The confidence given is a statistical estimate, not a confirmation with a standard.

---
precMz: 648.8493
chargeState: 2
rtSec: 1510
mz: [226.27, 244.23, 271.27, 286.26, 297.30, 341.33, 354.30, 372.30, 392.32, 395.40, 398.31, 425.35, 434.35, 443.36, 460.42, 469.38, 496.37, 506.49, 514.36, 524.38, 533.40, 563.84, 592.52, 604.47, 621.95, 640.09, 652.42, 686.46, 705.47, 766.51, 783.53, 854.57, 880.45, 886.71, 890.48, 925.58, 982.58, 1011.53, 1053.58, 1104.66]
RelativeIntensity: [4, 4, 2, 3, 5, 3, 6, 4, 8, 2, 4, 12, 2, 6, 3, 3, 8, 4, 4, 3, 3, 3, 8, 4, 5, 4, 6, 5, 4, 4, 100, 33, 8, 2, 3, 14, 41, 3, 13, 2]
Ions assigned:
  783.53 y7
  982.58 y10
  854.57 y8
  925.58 y9
  1053.58 y11
  425.35 b6-H2O
  496.37 b7-H2O
  392.32 y7^2
  354.30 b5-H2O
  686.46 y6
  297.30 b4-H2O
  226.27 b3-H2O
  640.09 p-H2O^2
  514.36 b7
  244.23 b3
  766.51 y7-NH3
  890.48 b11-H2O
  460.42 y4
  271.27 y2-NH3
  1104.66 b13-H2O
Suggested sequence: AATAGAAPPEATIR
Assignment confidence: near certain, 99%
Modifications: none | Elemental formula: C55H93N17O19 | Calculated monoisotopic mass: 1295.6834 Da | Intensity explained: 78% | Cleavages seen: 7 of 13 | Order not fixed by the main ion series: A1-T3, P9-E10, A11-R14

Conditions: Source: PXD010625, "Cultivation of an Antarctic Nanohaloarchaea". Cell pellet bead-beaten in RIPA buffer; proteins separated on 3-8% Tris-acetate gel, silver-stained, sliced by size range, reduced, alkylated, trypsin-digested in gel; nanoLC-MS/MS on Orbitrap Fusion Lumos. The sample: run type: fraction series; organism: Candidatus Nanohaloarchaeum antarcticus with Halorubrum lacusprofundi (enrichment co-culture); material: cells (whole cell protein extract); extract: SDS-PAGE gel slice, in-gel trypsin digest; fraction: gel slice 52-95 kDa. Proteolytic enzyme: trypsin. The instrument in this experiment was Orbitrap Fusion Lumos. Fragment masses are of low resolution, good to about 0.5 m/z.